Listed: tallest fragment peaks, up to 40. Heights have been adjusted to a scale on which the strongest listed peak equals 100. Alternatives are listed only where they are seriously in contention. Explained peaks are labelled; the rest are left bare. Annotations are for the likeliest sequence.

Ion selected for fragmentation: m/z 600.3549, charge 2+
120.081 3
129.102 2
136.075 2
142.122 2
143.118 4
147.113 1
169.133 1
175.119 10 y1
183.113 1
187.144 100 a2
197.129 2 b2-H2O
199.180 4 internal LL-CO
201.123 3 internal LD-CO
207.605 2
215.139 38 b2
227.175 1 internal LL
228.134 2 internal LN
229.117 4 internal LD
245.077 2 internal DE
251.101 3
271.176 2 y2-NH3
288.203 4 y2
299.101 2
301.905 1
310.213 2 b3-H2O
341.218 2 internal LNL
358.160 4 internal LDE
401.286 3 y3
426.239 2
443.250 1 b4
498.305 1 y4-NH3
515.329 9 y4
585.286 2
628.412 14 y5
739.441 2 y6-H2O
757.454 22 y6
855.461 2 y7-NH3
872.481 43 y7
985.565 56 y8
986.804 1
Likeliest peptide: TLLDELNLLR
P(correct): 80%
Other possibilities: TLIDELNLLR - 20%
I/L variants: identical fragment masses.
Observed mass: 1198.695 Da

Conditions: Proteins were subjected to digestion with trypsin. Data were collected with HCD fragmentation on Q Exactive.